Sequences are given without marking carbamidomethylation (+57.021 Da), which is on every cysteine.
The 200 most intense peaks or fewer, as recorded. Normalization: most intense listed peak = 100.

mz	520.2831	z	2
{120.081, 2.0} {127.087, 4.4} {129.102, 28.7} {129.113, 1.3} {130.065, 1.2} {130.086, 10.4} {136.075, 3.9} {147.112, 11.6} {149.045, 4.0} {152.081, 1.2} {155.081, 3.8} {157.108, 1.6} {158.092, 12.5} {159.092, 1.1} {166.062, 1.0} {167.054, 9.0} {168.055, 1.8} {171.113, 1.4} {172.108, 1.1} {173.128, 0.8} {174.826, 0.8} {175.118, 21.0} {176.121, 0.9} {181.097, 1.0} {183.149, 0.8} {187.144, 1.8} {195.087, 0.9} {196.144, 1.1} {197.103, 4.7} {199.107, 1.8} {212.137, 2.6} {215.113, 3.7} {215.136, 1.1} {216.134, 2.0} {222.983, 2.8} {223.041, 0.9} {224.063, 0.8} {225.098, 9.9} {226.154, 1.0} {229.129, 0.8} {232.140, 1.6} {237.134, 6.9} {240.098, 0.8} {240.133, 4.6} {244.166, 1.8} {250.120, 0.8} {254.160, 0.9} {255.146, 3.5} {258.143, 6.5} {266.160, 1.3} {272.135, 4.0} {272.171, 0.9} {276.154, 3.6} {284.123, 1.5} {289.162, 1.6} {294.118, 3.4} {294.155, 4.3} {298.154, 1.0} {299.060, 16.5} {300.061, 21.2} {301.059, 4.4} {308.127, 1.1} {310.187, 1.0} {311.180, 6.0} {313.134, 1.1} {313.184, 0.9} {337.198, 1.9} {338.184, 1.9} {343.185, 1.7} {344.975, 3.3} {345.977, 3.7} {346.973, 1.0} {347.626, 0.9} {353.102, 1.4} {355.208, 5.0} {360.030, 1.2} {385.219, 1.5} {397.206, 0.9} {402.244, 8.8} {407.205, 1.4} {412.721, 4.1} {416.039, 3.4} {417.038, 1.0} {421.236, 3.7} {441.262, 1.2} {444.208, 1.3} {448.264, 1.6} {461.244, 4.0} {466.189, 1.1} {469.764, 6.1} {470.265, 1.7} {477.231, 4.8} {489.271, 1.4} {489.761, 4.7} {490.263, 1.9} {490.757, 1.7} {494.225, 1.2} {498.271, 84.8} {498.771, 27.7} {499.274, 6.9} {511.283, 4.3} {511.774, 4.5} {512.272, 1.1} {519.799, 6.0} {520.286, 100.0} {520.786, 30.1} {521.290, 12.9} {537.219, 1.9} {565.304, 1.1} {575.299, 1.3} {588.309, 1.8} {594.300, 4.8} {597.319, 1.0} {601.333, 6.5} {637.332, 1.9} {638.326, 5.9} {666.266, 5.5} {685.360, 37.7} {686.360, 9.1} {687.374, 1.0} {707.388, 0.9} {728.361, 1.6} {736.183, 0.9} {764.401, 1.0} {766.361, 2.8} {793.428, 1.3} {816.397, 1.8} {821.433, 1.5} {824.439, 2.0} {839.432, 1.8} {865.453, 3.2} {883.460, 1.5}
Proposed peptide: TPRPGELGGR
Match probability: 0.99
Could also be: none in contention
Chemical formula: C43H74N16O14
Monoisotopic mass: 1038.5570 Da
Precursor mass error: -5.2 ppm
Matched intensity: 44%
Bond coverage: 9 of 9
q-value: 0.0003
Species: Mus musculus
Measured neutral mass: 1038.552 Da
Residues the ladder does not order: none
Peak labels:
129.113: imm R
157.108: y1-H2O
158.092: y1-NH3
171.113: a2
175.118: y1
176.121: y1 M+1
181.097: b2-H2O
199.107: b2
215.113: y2-NH3
232.140: y2
255.146: b5 2+
272.135: y3-NH3
284.123: int(PGE)
289.162: y3
311.180: int(RPG)
337.198: b3-H2O
338.184: b3-NH3
343.185: y7 2+
355.208: b3
385.219: y4-NH3
397.206: int(PGEL)
402.244: y4
412.721: y8-NH3 2+
421.236: y8 2+
461.244: y9-NH3 2+
469.764: y9 2+
470.265: y9 2+ M+1
511.283: precursor-H2O 2+
511.774: precursor-NH3 2+
512.272: precursor-NH3 2+ M+1
520.286: precursor 2+
520.786: precursor 2+ M+1
521.290: precursor 2+ M+2
588.309: y6
638.326: b6
685.360: y7
686.360: y7 M+1
824.439: y8-NH3
865.453: b9

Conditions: The sample was prepared from Mus musculus. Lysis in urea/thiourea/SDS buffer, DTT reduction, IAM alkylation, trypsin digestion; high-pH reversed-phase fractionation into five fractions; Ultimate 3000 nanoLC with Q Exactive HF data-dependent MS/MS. Recorded for this sample: material: male germ cells; fraction: fraction 2. Digestion of the proteins employed trypsin. Instrument: Q Exactive HF, HCD.